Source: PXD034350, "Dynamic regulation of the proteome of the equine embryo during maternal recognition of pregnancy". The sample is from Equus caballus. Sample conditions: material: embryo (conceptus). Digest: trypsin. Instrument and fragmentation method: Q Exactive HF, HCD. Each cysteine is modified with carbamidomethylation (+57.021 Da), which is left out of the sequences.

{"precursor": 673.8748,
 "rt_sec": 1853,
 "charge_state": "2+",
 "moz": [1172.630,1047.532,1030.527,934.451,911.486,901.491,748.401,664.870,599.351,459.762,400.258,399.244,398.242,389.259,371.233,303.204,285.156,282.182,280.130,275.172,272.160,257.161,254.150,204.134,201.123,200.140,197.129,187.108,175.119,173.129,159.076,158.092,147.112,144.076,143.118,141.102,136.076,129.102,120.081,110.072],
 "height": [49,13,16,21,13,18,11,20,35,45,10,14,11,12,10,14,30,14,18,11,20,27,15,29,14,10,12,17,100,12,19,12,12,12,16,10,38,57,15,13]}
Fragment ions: 136.076 immonium Y | 158.092 y1-NH3 | 173.129 SL-CO internal | 175.119 y1 | 187.108 b2 | 197.129 PV internal | 201.123 SL internal | 282.182 b3-H2O | 459.762 y7++ | 599.351 y5 | 664.870 parent-H2O++ | 748.401 b6 | 901.491 y7-NH3 | 1030.527 y8-NH3 | 1172.630 b10
Peptide call: VSLEYRPVIDR
Confidence: good
Chemical formula: C60H99N17O18
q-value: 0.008
Precursor neutral mass: 1345.735 Da
Order taken from the database: V1-S2, L3-E4, Y5-R6, P7-D10